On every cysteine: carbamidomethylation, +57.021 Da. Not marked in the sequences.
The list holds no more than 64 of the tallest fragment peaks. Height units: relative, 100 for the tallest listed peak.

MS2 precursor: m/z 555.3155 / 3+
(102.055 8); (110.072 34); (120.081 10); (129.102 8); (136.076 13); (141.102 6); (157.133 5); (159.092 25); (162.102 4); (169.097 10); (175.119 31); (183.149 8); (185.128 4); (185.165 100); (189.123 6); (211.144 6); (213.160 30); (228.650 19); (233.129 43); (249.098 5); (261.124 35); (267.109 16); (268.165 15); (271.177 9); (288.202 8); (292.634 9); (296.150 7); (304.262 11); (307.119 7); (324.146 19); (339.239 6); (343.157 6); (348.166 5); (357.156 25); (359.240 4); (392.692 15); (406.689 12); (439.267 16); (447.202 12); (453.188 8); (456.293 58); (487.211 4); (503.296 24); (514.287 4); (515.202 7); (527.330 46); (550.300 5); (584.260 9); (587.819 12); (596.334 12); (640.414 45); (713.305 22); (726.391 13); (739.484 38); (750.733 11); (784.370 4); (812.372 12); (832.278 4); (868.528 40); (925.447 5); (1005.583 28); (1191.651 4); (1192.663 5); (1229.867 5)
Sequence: VLPYWHEVIAPAIR - very high, 99%
Elemental formula: C81H122N20O18 | Mass error: +0.0 ppm | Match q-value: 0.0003
Peaks accounted for: 175.12 y1 | 288.20 y2 | 359.24 y3 | 456.29 y4 | 228.65 y4++ | 527.33 y5 | 640.41 y6 | 739.48 y7 | 868.53 y8 | 1005.58 y9 | 503.30 y9++ | 596.33 y10++ | 726.39 y12++ | 213.16 b2 | 925.45 b7 | 271.18 y2-NH3 | 439.27 y4-NH3 | 587.82 y10-NH3++ | 185.17 a2 | 141.10 AP-CO internal | 157.13 IA-CO internal | 169.10 AP internal | 183.15 LP-CO internal | 185.13 IA internal | 211.14 LP internal | 233.13 PY-CO internal | 249.10 HE-H2O internal | 261.12 PY internal | 267.11 HE internal | 296.15 WH-CO internal | 324.15 WH internal | 447.20 PYW internal | 453.19 WHE internal | 487.21 YWH internal | 584.26 PYWH internal | 713.31 PYWHE internal | 812.37 PYWHEV internal | 102.06 imm E | 110.07 imm H | 136.08 imm Y | 159.09 imm W

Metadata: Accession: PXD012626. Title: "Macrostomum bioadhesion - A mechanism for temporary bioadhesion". Taxonomy: Macrostomum lignano. Sample conditions: strain: DV1. The peptides result from digestion with trypsin. Setup: Q Exactive, HCD.